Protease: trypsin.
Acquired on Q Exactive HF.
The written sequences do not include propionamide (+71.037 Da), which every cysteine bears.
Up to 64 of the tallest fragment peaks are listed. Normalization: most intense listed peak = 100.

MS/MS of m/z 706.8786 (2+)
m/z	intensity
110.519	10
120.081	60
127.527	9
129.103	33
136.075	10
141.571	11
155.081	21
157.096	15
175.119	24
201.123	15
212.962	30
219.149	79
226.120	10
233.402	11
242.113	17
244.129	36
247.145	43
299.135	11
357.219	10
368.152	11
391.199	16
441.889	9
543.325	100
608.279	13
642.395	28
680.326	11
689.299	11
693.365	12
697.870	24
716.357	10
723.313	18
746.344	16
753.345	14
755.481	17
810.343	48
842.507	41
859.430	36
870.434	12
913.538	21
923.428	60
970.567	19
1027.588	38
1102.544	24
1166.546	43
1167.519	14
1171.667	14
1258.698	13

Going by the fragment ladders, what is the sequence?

Given a precursor m/z of 706.8786 and a charge of 2+, the neutral mass equals 1411.743 Da.

y ladder from the C-terminus, baseline water + proton = 19.018:
y1 175.119: +156.101 = R
y ion 543.325: +368.206 = a stretch that the mass alone does not identify
y ion 642.395: +99.070 = V
y ion 755.481: +113.086 = L/I
y ion 842.507: +87.026 = S
y ion 913.538: +71.031 = A
y ion 970.567: +57.029 = G
y ion 1027.588: +57.021 = G
Delta (MH+ - last y): 385.16 = a stretch that the mass alone does not identify

b-ion ladder, read starting at the N-terminus, from a single proton (1.007):
b2 155.081: +154.074 = perhaps G + P (order unknown)
b3 242.113: +87.032 = S
b4 299.135: +57.022 = G
b ion 870.434: +571.299 = a stretch that the mass alone does not identify

Across the two ladders, b 299.135 to the complement of y 1027.588: 87.03 = S

From these steps alone: <154.074>SGSGGASLV<368.206>R. Read L as L or I.

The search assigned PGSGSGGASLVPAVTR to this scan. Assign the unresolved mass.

154.074: PG, 154.074 by calculation
368.206: PAVT, 368.206 by calculation
The peptide's calculated mass is 1411.742 Da.

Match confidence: very strong
Fragment matches:
- b2, 155.081
- y1, 175.119
- b3, 242.113
- b4, 299.135
- y3-H2O, 357.219
- b5-H2O, 368.152
- y5, 543.325
- y6, 642.395
- precursor-H2O 2+, 697.870
- b10-H2O, 753.345
- y7, 755.481
- y8, 842.507
- b11, 870.434
- y9, 913.538
- y10, 970.567
- y11, 1027.588